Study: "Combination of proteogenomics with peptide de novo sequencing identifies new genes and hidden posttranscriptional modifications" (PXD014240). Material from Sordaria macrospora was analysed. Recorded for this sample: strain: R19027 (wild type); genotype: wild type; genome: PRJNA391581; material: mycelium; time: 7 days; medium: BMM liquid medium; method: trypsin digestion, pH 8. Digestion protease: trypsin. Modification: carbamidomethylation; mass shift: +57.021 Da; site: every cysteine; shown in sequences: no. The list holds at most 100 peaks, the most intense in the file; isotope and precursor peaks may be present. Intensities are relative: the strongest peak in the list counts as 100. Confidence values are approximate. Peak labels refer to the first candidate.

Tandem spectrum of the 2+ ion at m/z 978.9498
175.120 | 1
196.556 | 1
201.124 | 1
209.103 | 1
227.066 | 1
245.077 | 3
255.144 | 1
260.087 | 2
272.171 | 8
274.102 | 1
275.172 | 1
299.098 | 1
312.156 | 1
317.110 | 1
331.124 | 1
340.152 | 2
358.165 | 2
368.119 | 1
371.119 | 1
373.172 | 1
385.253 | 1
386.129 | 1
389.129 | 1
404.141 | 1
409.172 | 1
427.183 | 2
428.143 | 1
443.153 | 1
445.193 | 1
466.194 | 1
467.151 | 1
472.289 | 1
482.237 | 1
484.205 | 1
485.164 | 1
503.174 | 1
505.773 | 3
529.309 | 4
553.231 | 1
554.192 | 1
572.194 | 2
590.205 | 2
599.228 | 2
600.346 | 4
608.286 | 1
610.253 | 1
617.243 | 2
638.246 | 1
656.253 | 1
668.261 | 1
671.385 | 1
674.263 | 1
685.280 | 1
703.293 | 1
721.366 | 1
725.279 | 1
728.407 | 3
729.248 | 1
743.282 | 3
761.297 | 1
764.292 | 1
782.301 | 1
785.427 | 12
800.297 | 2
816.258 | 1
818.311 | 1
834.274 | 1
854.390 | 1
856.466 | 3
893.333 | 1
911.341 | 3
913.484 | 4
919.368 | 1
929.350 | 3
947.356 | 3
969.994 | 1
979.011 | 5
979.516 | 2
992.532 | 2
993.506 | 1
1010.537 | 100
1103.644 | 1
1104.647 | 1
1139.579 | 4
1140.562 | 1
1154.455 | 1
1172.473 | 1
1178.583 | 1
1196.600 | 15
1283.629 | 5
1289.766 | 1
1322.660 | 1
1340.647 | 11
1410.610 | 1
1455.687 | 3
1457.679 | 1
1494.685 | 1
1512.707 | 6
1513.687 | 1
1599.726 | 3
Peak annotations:
175.120: y1 +R
272.171: y2 +P
385.253: y3 +L
472.289: y4 +S
529.309: y5 +G
600.346: y6 +A
671.385: y7 +A
728.407: y8 +G
785.427: y9 +G
856.466: y10 +A
913.484: y11 +G
1010.537: y12 +P
505.773: y12^2+
1139.579: y13 +E
1196.600: y14 +G
1283.629: y15 +S
1340.647: y16 +G
1455.687: y17 +D
1512.707: y18 +G
1599.726: y19 +S
245.077: b2 +ED
358.165: b3 +L
445.193: b4 +S
617.243: b6 +GD
674.263: b7 +G
761.297: b8 +S
818.311: b9 +G
947.356: b10 +E
1172.473: b13 +PGA
255.144: y2-NH3
992.532: y12-H2O
993.506: y12-NH3
1178.583: y14-H2O
1322.660: y16-H2O
1494.685: y18-H2O
227.066: b2-H2O
340.152: b3-H2O
427.183: b4-H2O
484.205: b5-H2O
599.228: b6-H2O
656.253: b7-H2O
743.282: b8-H2O
800.297: b9-H2O
929.350: b10-H2O
1154.455: b13-H2O
919.368: a10
201.124: int(LS)
260.087: int(SGD)
274.102: int(SGE)
317.110: int(SGDG)
331.124: int(GSGE)
373.172: int(DLSG)
Best candidate: EDLSGDGSGEPGAGGAAGSLPR, 99%
Modifications: none; Calculated monoisotopic mass: 1955.8821 Da; Precursor error: +1.5 ppm; Matched intensity: 84%; Source protein: Uncharacterized protein (SMACR_07382, A0A8S8ZNN9); Taxon: Sordaria macrospora; Residues whose order the peaks leave open: E1-D2